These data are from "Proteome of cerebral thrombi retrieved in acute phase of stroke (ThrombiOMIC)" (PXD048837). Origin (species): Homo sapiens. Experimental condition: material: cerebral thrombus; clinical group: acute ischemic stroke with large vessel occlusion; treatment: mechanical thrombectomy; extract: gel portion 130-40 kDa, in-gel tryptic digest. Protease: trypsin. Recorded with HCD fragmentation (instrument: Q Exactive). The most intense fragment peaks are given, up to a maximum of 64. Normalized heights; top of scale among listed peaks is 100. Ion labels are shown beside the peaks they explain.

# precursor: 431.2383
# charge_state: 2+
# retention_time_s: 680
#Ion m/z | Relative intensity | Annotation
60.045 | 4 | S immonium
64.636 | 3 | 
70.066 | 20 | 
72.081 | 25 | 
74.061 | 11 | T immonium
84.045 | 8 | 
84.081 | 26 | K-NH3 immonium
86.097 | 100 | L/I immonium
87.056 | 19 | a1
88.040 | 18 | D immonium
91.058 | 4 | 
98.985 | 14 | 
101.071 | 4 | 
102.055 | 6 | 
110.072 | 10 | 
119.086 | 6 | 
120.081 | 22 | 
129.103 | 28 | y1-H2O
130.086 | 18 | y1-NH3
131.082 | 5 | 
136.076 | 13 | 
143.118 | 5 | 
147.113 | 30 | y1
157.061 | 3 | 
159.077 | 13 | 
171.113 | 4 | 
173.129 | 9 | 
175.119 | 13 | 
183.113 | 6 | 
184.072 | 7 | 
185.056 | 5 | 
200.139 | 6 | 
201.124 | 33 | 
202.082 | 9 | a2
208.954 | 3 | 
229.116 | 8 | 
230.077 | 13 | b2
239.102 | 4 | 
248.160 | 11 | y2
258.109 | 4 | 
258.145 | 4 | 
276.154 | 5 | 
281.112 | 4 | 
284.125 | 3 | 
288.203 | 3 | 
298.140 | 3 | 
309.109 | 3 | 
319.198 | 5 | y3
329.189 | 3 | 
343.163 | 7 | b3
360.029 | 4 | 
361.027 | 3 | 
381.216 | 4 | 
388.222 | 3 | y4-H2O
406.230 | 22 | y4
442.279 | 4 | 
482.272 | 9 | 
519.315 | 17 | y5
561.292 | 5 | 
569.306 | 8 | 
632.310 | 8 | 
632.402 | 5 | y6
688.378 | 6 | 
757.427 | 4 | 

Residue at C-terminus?
Lysine, K.

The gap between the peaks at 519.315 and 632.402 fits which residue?
A difference of 113.087 is observed; it matches leucine or isoleucine (L/I), residue mass 113.084.

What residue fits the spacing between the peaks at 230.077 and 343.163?
A residue mass of 113.084, that of leucine or isoleucine (L/I), matches the observed gap of 113.086.

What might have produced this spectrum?
NDLISATK
ID confidence: fairly high, 85%
Alternative assignments: NDLLSATK, very low, 10%
These differ only by I and L, which have the same mass.

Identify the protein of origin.
Inter-alpha-trypsin inhibitor heavy chain H2 (ITIH2, P19823), residues 360 to 367 (shared; other genes: 1).

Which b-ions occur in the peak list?
b2 and b3.

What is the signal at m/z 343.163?
m/z 343.163 is labelled b3, which refers to the first 3 residues (NDL), charge 1+.